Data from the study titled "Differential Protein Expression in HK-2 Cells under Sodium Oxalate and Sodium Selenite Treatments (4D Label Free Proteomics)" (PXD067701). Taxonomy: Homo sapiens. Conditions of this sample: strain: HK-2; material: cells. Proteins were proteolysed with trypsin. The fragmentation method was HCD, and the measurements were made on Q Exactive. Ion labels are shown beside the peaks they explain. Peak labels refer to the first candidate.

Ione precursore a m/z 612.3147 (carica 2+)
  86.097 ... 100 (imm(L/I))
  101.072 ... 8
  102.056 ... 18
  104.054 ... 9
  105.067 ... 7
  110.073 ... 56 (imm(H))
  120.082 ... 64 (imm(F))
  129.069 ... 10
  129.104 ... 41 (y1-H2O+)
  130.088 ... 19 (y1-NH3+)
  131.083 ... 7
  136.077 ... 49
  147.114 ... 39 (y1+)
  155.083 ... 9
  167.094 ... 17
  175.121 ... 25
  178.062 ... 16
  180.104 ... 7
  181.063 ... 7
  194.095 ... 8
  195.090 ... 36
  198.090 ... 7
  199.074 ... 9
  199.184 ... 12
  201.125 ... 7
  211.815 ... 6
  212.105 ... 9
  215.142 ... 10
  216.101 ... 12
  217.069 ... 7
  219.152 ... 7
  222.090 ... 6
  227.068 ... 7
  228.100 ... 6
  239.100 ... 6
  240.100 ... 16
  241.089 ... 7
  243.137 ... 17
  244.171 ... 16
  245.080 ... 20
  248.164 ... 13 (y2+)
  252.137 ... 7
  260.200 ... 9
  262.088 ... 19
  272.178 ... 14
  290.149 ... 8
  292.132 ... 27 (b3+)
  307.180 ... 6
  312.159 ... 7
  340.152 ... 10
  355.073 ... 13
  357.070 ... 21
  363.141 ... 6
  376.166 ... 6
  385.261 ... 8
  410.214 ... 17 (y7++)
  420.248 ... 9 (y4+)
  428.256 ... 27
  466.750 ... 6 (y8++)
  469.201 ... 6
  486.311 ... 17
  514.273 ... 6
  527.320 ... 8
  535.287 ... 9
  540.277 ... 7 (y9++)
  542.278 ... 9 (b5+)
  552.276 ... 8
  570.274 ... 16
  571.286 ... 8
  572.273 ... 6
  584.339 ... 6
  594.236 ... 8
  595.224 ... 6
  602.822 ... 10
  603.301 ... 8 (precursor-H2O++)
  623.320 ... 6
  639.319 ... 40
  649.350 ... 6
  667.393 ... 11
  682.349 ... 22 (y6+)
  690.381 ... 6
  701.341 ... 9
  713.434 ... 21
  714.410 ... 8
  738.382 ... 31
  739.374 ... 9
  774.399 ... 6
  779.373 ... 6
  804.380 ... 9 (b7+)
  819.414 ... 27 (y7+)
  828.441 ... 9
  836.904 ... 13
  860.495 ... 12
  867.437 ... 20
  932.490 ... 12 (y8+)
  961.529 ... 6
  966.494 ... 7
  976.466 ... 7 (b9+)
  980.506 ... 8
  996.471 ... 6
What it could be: {"SGFLHFDTATK": "99%"}
PTMs: none
Formula: C56H82N14O17
Calculated mass: 1222.5982 Da
Error: +13.6 ppm
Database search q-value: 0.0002
Observed mass: 1222.615 Da
Residues whose order the peaks leave open: S1-G2, F6-D7, T8-A9